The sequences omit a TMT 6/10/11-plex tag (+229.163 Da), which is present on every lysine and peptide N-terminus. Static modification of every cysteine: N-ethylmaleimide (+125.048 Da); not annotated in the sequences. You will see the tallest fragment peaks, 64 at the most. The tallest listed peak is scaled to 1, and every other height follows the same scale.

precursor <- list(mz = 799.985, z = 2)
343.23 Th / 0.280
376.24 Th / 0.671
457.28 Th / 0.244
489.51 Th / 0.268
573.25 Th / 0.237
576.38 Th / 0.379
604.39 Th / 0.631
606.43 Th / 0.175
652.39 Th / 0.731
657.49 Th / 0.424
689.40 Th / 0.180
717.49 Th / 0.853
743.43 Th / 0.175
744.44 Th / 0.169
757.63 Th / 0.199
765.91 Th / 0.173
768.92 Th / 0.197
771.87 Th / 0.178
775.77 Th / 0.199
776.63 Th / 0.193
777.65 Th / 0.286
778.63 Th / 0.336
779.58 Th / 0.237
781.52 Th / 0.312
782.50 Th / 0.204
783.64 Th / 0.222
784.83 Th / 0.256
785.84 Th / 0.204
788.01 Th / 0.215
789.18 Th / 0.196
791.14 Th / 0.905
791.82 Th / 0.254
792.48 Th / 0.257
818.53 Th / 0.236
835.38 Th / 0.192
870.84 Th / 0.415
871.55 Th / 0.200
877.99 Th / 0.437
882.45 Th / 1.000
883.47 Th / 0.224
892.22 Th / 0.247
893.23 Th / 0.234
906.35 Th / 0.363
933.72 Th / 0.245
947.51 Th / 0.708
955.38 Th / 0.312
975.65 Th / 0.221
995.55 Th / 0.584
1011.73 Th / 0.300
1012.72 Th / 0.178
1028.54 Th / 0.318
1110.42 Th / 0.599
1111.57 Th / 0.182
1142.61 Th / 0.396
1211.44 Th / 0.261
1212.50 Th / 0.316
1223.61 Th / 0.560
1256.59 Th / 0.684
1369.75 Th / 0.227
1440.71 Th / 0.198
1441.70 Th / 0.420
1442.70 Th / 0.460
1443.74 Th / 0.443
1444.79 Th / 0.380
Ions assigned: 376.24 (y1 +K) | 652.39 (y3 +YI) | 781.52 (y4 +E) | 882.45 (y5 +T) | 995.55 (y6 +I) | 1142.61 (y7 +F) | 1256.59 (y8 +N) | 343.23 (b1 +L) | 457.28 (b2 +N) | 604.39 (b3 +F) | 717.49 (b4 +I) | 818.53 (b5 +T) | 947.51 (b6 +E) | 1110.42 (b7 +Y) | 1223.61 (b8 +I) | 576.38 (a3) | 689.40 (a4) | 489.51 (y6-H2O 2+ or y2) | 791.14 (precursor-H2O 2+) | 782.50 (y4 isotope) | 883.47 (y5 isotope) | 1111.57 (b7 isotope)
ID: LNFITEYIK
Conf.: 0.99
Lower-ranked matches: nothing close
Chemical formula: C71[13C]8H125N13[15N]2O19 | Monoisotopic mass: 1597.9485 Da | Cleavages seen: 8 of 8 | Source protein: LIM domain kinase 1 (Limk1, P53668) | Protein positions: 409-417 | Species: Mus musculus | Neutral mass: 1597.955 Da | Stretches of unproven order: none

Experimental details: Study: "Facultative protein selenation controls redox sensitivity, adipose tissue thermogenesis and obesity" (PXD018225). Organism of origin: Mus musculus. Protein cleavage by trypsin. Spectra from LTQ Orbitrap Velos, fragmentation method CID. The fragment scans are low resolution (about ±0.5 m/z).